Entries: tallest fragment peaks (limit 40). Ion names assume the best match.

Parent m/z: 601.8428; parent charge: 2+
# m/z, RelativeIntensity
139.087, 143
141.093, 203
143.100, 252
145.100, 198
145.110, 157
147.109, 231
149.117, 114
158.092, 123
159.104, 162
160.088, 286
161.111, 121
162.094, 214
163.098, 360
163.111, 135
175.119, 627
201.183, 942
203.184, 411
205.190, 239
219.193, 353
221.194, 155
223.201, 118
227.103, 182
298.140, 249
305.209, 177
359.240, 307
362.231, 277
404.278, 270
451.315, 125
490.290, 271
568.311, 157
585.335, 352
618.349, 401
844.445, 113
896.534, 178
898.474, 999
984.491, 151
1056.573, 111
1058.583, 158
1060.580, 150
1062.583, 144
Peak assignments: 175.119 y1, 359.240 y3, 585.335 y5, 362.231 b1, 490.290 b2, 618.349 b3, 844.445 b5, 158.092 y1-17, 568.311 y5-17, 298.140 int PEA
Peptide: (+304.21)-GQQPEAIR
Chance of being right: 0.98
Chemical formula: C44[13C]7H87N16[15N]O16; Precursor mass error: -0.9 ppm; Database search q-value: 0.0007; Species: Homo sapiens; Residues whose order the peaks leave open: P4-E5, A6-I7

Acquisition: Organism: Homo sapiens. Recorded for this sample: material: uterosacral ligament connective tissue. Proteolysis was carried out with trypsin. The instrument was Q Exactive.